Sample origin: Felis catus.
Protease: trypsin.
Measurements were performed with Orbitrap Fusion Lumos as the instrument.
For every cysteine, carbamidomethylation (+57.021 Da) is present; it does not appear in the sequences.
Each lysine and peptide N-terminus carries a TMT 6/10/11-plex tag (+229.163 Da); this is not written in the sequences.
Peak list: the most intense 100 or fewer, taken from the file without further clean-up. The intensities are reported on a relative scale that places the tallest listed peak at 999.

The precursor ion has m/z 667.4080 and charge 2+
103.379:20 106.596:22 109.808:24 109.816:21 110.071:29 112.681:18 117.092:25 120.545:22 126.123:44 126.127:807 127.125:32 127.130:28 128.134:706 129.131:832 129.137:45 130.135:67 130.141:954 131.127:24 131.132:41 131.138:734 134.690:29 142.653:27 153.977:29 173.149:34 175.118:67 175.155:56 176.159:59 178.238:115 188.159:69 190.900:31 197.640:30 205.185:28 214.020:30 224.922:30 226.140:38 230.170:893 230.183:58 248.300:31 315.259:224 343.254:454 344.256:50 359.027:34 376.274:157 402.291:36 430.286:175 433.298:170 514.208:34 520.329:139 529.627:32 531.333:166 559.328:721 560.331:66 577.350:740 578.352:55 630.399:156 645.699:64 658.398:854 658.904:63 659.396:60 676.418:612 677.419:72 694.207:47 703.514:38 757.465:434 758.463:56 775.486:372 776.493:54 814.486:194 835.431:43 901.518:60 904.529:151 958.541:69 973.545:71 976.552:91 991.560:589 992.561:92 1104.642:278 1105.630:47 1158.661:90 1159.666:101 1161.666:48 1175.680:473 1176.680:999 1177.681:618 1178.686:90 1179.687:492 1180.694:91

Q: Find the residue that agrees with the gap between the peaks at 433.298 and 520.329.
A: The two peaks differ by 87.031; this matches serine (S), residue mass 87.032.

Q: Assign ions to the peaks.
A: 126.123 is reporter | 126.127 is reporter | 127.125 is reporter | 127.130 is reporter | 128.134 is reporter | 129.131 is reporter | 129.137 is reporter | 130.135 is reporter | 130.141 is reporter | 131.132 is reporter | 131.138 is reporter | 230.170 is intact tag | 315.259 is a1 | 343.254 is b1 | 344.256 is b1 M+1 | 376.274 is y1 | 402.291 is a2 | 430.286 is b2 | 433.298 is y2 | 520.329 is y3 | 531.333 is a3 | 559.328 is b3 | 560.331 is b3 M+1 | 577.350 is y4 | 578.352 is y4 M+1 | 630.399 is a4 | 658.398 is b4 | 659.396 is b4 M+1 | 676.418 is y5 | 677.419 is y5 M+1 | 757.465 is b5 | 758.463 is b5 M+1 | 775.486 is y6 | 776.493 is y6 M+1 | 814.486 is b6 | 901.518 is b7 | 904.529 is y7 | 958.541 is b8 | 973.545 is y8-H2O | 991.560 is y8 | 992.561 is y8 M+1

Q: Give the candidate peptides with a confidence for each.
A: LSEVVGSGK 99%